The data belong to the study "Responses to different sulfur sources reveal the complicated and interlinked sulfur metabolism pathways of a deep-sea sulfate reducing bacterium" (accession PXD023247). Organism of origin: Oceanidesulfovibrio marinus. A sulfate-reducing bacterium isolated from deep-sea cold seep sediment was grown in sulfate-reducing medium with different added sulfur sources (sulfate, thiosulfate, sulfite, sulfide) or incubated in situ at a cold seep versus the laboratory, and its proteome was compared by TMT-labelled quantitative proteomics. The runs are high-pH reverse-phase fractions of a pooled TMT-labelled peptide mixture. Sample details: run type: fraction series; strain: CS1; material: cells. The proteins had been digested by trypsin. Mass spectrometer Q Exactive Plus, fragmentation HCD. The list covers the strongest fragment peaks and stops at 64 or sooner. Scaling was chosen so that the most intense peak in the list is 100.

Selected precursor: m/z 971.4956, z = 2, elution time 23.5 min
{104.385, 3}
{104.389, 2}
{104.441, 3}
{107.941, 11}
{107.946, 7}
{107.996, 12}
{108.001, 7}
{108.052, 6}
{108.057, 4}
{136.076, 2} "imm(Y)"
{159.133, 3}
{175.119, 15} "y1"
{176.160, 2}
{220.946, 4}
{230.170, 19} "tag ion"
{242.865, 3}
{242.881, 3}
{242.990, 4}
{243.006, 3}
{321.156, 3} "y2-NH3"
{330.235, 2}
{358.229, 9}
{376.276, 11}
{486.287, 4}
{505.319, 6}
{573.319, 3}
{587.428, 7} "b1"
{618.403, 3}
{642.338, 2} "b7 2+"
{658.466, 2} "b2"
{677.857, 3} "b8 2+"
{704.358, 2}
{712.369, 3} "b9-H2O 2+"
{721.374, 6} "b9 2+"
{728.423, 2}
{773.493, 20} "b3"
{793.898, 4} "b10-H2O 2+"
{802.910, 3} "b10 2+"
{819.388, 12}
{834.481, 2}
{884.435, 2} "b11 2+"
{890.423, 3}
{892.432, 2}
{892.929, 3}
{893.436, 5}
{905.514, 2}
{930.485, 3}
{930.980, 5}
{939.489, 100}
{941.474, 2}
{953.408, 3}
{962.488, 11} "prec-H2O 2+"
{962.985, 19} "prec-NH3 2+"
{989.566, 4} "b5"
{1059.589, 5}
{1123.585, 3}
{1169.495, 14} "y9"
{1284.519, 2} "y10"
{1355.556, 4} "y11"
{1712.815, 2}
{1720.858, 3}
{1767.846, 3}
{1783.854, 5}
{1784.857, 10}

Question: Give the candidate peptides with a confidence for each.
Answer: (+229.16)-K(+229.16)ADSEMYASYYR, confident